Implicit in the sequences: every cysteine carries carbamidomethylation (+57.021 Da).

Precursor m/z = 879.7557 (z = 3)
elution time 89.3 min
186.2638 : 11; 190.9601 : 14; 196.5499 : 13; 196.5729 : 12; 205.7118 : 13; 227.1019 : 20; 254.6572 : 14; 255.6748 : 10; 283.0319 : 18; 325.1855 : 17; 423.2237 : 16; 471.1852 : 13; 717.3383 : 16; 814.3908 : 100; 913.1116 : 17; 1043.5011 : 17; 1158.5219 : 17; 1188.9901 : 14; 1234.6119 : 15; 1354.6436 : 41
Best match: QTLPEPVMMQQPVDTQPPSQEEK
How sure: 60%
Alternatives: nothing close
Observed mass: 2636.245 Da
Peaks accounted for: 227.1019 [PE internal], 325.1855 [b3-18], 423.2237 [b4-17], 717.3383 [y6], 814.3908 [y7], 1043.5011 [y9], 1158.5219 [y10], 1354.6436 [y12]

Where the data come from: Taxonomy: Sparus aurata. Digestion was done with trypsin. Recorded on Q Exactive.